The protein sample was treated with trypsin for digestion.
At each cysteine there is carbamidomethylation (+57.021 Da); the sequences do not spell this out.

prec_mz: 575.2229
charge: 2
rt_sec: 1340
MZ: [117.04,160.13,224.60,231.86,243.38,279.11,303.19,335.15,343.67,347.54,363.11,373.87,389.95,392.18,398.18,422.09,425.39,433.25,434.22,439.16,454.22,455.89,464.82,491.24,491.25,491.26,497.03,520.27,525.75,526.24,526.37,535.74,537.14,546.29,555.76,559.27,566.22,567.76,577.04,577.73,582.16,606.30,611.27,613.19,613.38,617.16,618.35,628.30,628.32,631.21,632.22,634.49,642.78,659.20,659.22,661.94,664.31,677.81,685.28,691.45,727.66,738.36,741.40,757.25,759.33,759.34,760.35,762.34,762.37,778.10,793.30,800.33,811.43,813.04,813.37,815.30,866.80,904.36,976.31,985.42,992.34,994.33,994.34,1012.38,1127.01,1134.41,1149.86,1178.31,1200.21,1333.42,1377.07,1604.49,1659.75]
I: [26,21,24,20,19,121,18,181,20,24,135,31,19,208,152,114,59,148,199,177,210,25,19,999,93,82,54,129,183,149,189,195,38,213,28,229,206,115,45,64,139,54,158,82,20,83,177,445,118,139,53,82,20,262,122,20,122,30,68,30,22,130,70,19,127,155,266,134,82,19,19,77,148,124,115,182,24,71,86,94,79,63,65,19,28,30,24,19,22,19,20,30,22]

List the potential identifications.
Y(+79.97)FMHGVCR (near certain, 99%)

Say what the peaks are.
[(335.15, "y2"), (363.11, "a2"), (434.22, "y3"), (491.24, "y4"), (526.24, "precursor-H3PO4++"), (566.22, "precursor-H2O++"), (611.27, "y5-NH3"), (628.30, "y5"), (631.21, "a4"), (659.20, "b4"), (759.34, "y6"), (815.30, "b6")]

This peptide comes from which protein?
E3 ubiquitin-protein ligase makorin-2 (MKRN2, Q9H000), residues 10 to 17.